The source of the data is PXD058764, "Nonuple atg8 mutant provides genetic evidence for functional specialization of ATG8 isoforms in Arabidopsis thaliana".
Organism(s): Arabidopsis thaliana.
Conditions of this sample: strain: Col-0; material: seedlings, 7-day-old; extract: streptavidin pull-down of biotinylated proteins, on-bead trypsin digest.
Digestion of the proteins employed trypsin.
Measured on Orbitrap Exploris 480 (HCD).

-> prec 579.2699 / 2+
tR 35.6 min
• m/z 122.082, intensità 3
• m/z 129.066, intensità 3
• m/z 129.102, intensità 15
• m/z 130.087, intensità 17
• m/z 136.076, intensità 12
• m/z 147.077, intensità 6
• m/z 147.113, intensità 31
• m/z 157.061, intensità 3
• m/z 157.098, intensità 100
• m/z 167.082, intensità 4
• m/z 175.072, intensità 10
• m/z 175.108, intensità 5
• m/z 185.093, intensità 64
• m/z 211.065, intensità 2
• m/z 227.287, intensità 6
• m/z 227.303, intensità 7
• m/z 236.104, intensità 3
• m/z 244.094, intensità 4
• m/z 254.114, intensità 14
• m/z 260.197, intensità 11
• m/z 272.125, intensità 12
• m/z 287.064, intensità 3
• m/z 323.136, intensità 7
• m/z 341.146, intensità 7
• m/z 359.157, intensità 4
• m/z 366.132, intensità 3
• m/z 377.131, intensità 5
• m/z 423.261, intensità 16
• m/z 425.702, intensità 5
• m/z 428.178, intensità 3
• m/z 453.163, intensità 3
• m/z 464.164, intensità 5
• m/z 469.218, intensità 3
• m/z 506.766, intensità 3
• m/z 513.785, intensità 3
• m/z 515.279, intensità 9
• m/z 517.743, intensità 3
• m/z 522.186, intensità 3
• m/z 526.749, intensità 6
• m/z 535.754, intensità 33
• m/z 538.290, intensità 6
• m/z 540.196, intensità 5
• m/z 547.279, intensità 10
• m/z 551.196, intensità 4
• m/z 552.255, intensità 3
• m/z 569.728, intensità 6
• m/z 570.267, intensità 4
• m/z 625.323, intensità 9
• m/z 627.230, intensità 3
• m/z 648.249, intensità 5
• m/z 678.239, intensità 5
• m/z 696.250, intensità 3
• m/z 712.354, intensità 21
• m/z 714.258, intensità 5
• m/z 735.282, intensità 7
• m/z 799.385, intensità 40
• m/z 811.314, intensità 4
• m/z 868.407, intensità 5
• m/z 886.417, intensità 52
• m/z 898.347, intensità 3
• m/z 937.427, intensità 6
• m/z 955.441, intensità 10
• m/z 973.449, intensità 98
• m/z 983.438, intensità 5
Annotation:
147.113,y1
260.197,y2
423.261,y3
538.290,y4
625.323,y5
712.354,y6
799.385,y7
886.417,y8
973.449,y9
535.754,y10^2+
185.093,b2
272.125,b3
359.157,b4
735.282,b8
898.347,b9
129.102,y1-18
130.087,y1-17
868.407,y8-18
955.441,y9-18
526.749,y10-18^2+
167.082,b2-18
254.114,b3-18
341.146,b4-18
428.178,b5-18
157.098,a2
570.267,p-18^2+
147.077,internal SS-28
157.061,internal SS-18
175.072,internal SS
366.132,internal SDY
377.131,internal SSSD
453.163,internal SSDY
136.076,immonium Y
Best hit: SPSSSSSDYIK - 0.99
Elemental formula: C48H76N12O21 | Monoisotopic mass: 1156.5248 Da | Error: +0.4 ppm | Explained intensity: 82% | From protein: Sorting nexin 2A (SNX2A, Q8L5Z7) | Protein positions: 144-154 | Order taken from the database: none